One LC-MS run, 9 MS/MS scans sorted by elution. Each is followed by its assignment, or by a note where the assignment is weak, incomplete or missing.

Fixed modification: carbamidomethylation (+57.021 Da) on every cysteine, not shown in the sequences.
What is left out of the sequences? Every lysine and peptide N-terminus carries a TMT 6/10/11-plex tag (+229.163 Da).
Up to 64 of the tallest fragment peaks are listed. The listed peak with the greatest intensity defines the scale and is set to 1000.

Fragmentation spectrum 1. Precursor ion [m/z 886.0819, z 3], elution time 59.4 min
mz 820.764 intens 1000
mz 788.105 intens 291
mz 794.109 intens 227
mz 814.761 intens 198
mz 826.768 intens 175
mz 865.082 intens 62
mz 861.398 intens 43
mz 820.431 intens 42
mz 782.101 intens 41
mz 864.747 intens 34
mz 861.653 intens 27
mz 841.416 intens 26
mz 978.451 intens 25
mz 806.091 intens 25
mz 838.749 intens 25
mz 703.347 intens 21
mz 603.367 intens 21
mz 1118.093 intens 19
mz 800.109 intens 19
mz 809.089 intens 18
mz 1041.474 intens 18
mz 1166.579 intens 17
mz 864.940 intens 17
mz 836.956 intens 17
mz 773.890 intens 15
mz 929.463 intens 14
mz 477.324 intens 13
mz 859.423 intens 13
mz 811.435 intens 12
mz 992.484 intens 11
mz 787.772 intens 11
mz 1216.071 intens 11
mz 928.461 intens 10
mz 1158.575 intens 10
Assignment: TNEES[+79.9663]YKRS[+79.9663]IEGS[+79.9663]TK
Confidence: 0.70
Close rivals: TNEESY[+79.9663]KRS[+79.9663]IEGS[+79.9663]TK 0.15; something else 0.15
Same sequence; the site is what is uncertain.
Fragment assignments (best match):
477.324  y2+
703.347  b4+
773.890  b8++
978.451  b11++
603.367  y4-H3PO4+
928.461  y11-H3PO4++
864.940  b10-H3PO4++
929.463  b11-H3PO4++
1041.474  b13-H3PO4++

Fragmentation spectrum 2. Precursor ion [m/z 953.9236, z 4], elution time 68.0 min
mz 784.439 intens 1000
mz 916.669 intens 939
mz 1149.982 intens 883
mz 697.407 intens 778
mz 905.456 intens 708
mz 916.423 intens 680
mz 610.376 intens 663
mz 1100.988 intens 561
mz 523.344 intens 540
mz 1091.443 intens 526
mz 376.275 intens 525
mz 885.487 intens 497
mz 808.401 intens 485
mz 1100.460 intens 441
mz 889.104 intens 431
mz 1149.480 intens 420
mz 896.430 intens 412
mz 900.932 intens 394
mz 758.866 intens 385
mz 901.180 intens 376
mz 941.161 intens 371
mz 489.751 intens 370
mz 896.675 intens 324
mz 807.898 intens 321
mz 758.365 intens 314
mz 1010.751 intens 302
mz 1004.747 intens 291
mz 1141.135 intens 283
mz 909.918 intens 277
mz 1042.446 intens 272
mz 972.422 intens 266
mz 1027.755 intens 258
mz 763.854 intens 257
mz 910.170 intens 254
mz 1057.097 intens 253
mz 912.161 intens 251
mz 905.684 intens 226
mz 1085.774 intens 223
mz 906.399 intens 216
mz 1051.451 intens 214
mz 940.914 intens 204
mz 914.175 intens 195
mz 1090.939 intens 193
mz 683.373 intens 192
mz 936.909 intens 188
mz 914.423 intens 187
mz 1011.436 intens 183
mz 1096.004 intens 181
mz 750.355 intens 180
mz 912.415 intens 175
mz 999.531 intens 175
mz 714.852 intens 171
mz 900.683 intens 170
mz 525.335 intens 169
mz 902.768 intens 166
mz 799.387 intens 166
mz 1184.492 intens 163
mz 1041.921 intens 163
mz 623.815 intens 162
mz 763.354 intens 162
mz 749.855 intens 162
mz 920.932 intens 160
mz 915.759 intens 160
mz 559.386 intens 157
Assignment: NSYNNRPS[+79.9663]TS[+79.9663]IHS[+79.9663]ATVVSSGGNNNTSSSFK
Confidence: 0.25
Close rivals: NSYNNRPS[+79.9663]TS[+79.9663]IHSAT[+79.9663]VVSSGGNNNTSSSFK 0.20; NSYNNRPS[+79.9663]T[+79.9663]SIHS[+79.9663]ATVVSSGGNNNTSSSFK 0.10; NSYNNRPS[+79.9663]T[+79.9663]SIHSAT[+79.9663]VVSSGGNNNTSSSFK 0.05; something else 0.40
Same sequence; the site is what is uncertain.
Fragment assignments (best match):
376.275  y1+
523.344  y2+
610.376  y3+
697.407  y4+
784.439  y5+
885.487  y6+
999.531  y7+
714.852  y12++
758.365  y13++
807.898  y14++
489.751  b6++
1149.480  b17++
749.855  y13-NH3++
799.387  y14-NH3++
763.354  b11-H3PO4++
1090.939  b16-H2O++
1184.492  b18-NH3++
750.355  y13-NH3++ 13C
758.866  y13++ 13C
763.854  b11-H3PO4++ 13C
808.401  y14++ 13C
1149.982  b17++ 13C

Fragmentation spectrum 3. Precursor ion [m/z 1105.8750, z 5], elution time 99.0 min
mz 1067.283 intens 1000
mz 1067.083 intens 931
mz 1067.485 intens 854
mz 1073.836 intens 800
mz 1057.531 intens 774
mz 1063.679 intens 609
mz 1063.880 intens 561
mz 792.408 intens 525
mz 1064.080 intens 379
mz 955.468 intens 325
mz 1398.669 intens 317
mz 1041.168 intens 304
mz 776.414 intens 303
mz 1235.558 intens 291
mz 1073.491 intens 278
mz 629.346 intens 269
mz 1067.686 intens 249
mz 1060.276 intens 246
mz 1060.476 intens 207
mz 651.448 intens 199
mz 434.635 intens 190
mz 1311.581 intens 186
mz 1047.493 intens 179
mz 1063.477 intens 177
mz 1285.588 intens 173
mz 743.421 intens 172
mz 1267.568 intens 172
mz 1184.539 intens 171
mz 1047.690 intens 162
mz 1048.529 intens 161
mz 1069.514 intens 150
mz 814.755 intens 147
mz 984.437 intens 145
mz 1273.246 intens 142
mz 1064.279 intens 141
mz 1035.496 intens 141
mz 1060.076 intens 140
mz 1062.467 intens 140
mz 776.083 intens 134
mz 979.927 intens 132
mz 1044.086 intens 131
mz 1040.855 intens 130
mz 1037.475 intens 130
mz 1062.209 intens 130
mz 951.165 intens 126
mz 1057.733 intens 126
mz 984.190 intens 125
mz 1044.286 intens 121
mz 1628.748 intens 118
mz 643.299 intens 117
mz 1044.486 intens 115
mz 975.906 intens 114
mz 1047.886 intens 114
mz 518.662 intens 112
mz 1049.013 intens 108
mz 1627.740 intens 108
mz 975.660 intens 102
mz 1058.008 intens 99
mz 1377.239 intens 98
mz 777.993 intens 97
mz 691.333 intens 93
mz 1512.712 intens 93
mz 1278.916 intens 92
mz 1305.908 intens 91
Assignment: DGNIYYNDTINDS[+79.9663]S[+79.9663]NDDYGEDEADDGYNS[+79.9663]RDHDKPNKK
Confidence: 0.50
Close rivals: DGNIYYNDTINDSS[+79.9663]NDDYGEDEADDGY[+79.9663]NS[+79.9663]RDHDKPNKK 0.05; DGNIYYNDTINDS[+79.9663]SNDDYGEDEADDGY[+79.9663]NS[+79.9663]RDHDKPNKK 0.05; DGNIYYNDTINDSS[+79.9663]NDDY[+79.9663]GEDEADDGYNS[+79.9663]RDHDKPNKK 0.05; something else 0.35
Same sequence; the site is what is uncertain.
Fragment assignments (best match):
651.448  y5++
434.635  y5+++
518.662  y7+++
776.083  y13+++
629.346  b4+
792.408  b5+
955.468  b6+
1069.514  b7+
1184.539  b8+
1285.588  b9+
1398.669  b10+
1512.712  b11+
1627.740  b12+
1267.568  b9-H2O+
776.414  y13+++ 13C
1628.748  b12+ 13C

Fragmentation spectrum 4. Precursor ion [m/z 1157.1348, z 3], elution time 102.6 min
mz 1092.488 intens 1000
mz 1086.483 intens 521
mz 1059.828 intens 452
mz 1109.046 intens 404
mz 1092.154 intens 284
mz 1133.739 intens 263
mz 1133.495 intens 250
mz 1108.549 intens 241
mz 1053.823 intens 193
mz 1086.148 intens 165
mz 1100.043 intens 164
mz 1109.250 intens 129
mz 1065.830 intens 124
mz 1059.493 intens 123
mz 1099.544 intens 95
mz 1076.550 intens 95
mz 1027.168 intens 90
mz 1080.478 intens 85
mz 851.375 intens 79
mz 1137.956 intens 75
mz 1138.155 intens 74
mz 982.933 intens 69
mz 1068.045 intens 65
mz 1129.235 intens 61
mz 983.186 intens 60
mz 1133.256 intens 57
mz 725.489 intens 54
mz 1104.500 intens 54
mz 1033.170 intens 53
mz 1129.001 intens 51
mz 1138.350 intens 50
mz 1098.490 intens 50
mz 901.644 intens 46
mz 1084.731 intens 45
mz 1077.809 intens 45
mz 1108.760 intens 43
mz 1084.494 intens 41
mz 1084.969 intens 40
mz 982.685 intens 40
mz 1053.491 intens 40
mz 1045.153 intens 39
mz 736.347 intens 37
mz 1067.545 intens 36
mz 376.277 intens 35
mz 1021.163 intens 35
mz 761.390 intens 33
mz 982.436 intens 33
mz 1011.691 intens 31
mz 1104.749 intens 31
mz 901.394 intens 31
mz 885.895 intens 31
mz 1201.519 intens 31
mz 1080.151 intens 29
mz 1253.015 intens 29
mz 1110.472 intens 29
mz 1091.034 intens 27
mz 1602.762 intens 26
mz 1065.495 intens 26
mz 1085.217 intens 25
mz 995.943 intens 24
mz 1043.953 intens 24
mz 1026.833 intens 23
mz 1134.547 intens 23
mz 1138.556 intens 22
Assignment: unknown

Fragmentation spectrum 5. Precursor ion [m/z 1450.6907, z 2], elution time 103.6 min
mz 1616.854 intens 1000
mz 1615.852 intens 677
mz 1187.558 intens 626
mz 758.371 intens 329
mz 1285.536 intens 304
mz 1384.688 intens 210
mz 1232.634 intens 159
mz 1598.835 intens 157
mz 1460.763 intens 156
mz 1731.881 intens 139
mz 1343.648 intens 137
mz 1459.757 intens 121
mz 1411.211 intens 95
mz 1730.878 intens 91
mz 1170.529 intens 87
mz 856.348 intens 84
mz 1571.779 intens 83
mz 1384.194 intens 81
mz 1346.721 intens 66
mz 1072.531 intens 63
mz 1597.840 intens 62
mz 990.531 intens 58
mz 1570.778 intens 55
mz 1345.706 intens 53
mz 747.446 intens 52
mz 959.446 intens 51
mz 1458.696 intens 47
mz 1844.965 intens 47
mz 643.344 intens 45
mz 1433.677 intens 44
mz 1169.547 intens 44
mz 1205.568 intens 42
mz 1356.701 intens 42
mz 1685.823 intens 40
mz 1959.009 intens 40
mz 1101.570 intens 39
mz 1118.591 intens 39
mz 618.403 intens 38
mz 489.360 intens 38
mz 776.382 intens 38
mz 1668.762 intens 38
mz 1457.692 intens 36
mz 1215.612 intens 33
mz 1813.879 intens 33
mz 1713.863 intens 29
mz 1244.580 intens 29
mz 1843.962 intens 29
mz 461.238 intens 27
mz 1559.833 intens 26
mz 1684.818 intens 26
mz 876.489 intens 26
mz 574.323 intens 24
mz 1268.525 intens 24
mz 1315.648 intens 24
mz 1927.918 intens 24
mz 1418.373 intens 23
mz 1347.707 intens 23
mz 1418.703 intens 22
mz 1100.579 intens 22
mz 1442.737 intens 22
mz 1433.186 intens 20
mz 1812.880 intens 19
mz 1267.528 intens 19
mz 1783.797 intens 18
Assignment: ACLS[+79.9663]DSNIDGVNINQNEEELK
Confidence: 0.90
Close rivals: ACLSDS[+79.9663]NIDGVNINQNEEELK 0.10
Same sequence; the site is what is uncertain.
Fragment assignments (best match):
489.360  y2+
618.403  y3+
747.446  y4+
876.489  y5+
990.531  y6+
1118.591  y7+
1232.634  y8+
1345.706  y9+
1459.757  y10+
1615.852  y12+
1730.878  y13+
1843.962  y14+
461.238  b2+
574.323  b3+
856.348  b5+
1285.536  b9+
1668.762  b13+
1100.579  y7-H2O+
1101.570  y7-NH3+
1215.612  y8-NH3+
1442.737  y10-NH3+
1597.840  y12-H2O+
1598.835  y12-NH3+
1713.863  y13-NH3+
643.344  b4-H3PO4+
758.371  b5-H3PO4+
959.446  b7-H3PO4+
1072.531  b8-H3PO4+
1187.558  b9-H3PO4+
1267.528  b9-H2O+
1244.580  b10-H3PO4+
1343.648  b11-H3PO4+
1457.692  b12-H3PO4+
1570.778  b13-H3PO4+
1684.818  b14-H3PO4+
1812.880  b15-H3PO4+
1268.525  b9-H2O+ 13C
1346.721  y9+ 13C
1458.696  b12-H3PO4+ 13C
1460.763  y10+ 13C
1571.779  b13-H3PO4+ 13C
1616.854  y12+ 13C
1685.823  b14-H3PO4+ 13C
1731.881  y13+ 13C
1813.879  b15-H3PO4+ 13C
1844.965  y14+ 13C

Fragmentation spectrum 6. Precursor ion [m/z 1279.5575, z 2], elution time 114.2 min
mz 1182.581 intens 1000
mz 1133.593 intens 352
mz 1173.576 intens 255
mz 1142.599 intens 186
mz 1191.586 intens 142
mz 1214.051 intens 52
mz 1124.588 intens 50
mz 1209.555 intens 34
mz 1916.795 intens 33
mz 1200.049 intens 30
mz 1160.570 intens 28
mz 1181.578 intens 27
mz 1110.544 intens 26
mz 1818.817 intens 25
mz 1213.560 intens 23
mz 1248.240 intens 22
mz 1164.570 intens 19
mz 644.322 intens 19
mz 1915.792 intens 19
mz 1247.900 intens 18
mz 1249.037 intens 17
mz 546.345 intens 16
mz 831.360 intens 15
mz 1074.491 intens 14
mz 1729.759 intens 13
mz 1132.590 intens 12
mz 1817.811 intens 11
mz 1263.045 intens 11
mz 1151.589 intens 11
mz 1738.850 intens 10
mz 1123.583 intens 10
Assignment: RYS[+79.9663]DIEFAS[+79.9663]LNNDS[+79.9663]TK
Confidence: 0.40
Close rivals: RYS[+79.9663]DIEFAS[+79.9663]LNNDST[+79.9663]K 0.15; something else 0.45
Same sequence; the site is what is uncertain.
Fragment assignments (best match):
644.322  y3+
831.360  b4+
546.345  y3-H3PO4+

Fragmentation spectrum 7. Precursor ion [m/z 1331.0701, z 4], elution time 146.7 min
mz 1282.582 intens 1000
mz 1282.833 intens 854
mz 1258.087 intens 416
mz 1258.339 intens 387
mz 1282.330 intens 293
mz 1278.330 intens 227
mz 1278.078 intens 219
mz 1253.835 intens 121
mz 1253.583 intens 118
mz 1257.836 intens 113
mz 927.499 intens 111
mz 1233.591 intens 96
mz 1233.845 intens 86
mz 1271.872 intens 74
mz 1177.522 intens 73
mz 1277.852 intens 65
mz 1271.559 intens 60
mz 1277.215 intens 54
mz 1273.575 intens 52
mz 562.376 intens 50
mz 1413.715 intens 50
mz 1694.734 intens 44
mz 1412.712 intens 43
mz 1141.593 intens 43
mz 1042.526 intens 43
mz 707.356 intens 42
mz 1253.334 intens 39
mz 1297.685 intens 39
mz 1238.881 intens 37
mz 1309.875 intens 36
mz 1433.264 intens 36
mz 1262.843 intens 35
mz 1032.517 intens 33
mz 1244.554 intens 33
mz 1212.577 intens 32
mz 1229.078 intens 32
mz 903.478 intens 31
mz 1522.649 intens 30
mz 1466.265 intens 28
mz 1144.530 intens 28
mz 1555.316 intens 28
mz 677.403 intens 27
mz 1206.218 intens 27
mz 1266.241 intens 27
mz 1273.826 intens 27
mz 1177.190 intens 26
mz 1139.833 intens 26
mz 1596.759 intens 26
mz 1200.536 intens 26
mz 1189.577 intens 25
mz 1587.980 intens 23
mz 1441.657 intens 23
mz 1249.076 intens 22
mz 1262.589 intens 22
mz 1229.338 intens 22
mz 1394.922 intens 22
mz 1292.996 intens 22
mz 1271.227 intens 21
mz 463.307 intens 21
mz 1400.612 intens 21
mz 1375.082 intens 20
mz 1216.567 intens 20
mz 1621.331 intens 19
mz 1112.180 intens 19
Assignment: FNTDLT[+79.9663]ES[+79.9663]DMDEVDEDEKDEKT[+79.9663]IS[+79.9663]DDGVVDSYDVSK
Confidence: 0.80
Close rivals: something else 0.20
Fragment assignments:
463.307  y2+
562.376  y3+
677.403  y4+
927.499  y6+
1042.526  y7+
1141.593  y8+
1297.685  y10+
1412.712  y11+
1694.734  y13+
707.356  b4+
1596.759  y13-H3PO4+
903.478  b6-H3PO4+
1032.517  b7-H3PO4+
1375.082  b19-H3PO4++
1413.715  y11+ 13C

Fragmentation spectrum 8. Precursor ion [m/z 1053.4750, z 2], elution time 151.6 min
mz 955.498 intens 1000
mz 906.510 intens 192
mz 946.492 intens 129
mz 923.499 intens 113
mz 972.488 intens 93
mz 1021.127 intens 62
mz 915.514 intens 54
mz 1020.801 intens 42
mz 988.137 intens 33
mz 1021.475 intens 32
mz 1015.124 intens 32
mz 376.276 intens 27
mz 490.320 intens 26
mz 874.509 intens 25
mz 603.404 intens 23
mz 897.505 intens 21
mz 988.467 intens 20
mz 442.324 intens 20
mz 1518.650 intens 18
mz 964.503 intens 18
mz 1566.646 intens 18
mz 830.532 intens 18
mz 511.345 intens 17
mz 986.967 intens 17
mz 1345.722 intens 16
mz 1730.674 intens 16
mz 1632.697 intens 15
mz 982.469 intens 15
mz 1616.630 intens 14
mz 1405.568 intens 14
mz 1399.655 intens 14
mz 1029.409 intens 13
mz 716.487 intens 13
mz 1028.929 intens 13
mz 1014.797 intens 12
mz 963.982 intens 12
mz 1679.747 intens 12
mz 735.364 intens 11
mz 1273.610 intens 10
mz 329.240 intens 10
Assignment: VLS[+79.9663]GS[+79.9663]M[+15.9949]ES[+79.9663]NLLNK
Confidence: 0.90
Fragment assignments:
376.276  y1+
490.320  y2+
603.404  y3+
716.487  y4+
830.532  y5+
1273.610  y8+
329.240  b1+
442.324  b2+
1616.630  b11+
1730.674  b12+
1399.655  y10-H3PO4+
1566.646  y11-H3PO4+
1679.747  y12-H3PO4+
511.345  b3-H3PO4+
735.364  b5-H3PO4+
1405.568  b10-H3PO4+
1518.650  b11-H3PO4+
1632.697  b12-H3PO4+
1021.475  prec-CH4SO++

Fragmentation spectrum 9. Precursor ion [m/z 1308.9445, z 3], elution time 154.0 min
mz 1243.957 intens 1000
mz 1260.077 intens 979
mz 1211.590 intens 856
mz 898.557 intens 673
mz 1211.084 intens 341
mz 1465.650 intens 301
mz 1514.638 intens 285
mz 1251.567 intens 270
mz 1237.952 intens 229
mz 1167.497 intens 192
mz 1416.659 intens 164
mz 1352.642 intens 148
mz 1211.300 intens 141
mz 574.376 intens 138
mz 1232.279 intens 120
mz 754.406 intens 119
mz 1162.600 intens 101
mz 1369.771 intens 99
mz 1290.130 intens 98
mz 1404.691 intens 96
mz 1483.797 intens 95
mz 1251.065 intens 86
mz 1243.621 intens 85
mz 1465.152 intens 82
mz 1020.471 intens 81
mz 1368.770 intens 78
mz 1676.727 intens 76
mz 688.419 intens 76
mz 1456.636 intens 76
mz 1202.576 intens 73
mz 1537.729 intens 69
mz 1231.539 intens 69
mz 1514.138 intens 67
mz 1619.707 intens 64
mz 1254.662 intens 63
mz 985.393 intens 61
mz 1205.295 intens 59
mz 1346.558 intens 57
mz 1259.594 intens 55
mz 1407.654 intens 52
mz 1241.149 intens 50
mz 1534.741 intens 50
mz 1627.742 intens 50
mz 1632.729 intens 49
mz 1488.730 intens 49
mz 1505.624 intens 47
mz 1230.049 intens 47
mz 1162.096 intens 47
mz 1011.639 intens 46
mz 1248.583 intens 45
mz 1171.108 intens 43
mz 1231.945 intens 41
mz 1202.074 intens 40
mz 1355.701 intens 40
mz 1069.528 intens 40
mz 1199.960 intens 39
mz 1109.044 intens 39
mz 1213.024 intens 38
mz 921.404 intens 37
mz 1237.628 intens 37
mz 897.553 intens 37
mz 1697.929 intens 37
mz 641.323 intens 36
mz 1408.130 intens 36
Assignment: NNNS[+79.9663]IS[+79.9663]VLDYTVS[+79.9663]HDVTLDENNIPLNPTK
Confidence: 0.50
Close rivals: NNNS[+79.9663]IS[+79.9663]VLDYT[+79.9663]VSHDVTLDENNIPLNPTK 0.30; NNNS[+79.9663]IS[+79.9663]VLDYTVSHDVT[+79.9663]LDENNIPLNPTK 0.05; something else 0.15
Same sequence; the site is what is uncertain.
Fragment assignments (best match):
574.376  y3+
688.419  y4+
898.557  y6+
1011.639  y7+
1368.770  y10+
1483.797  y11+
1697.929  y13+
1290.130  y20++
1231.539  b8+
1346.558  b9+
1514.138  b23++
1241.149  y20-H3PO4++
641.323  b4-H3PO4+
754.406  b5-H3PO4+
921.404  b6-H3PO4+
1020.471  b7-H3PO4+
1248.583  b9-H3PO4+
1230.049  b19-H3PO4++
1465.152  b23-H3PO4++
1505.624  b23-NH3++
1369.771  y10+ 13C

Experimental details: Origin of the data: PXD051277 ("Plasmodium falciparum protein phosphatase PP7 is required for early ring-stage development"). Material from Plasmodium falciparum 3D7 was analysed. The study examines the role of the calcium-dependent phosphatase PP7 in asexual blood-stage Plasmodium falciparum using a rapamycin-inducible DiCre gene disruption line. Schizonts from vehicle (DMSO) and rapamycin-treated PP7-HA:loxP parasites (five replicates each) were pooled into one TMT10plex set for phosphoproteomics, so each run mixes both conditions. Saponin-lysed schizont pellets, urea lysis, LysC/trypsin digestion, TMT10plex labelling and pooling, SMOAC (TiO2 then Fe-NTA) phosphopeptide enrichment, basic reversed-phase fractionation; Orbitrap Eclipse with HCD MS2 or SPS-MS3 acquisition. Recorded for this sample: strain: 3D7 DiCre PP7-HA:loxP; material: schizonts (saponin-lysed parasite pellet); medium: RPMI 1640 with Albumax II in human erythrocytes; extract: SMOAC phosphopeptide enrichment, basic reversed-phase fractionation; tmt channels: vehicle (DMSO) vs rapamycin-induced PP7 disruption, 5 each; fraction: fraction 4. Protease for the digest: trypsin. Mass spectrometer Orbitrap Eclipse, fragmentation CID.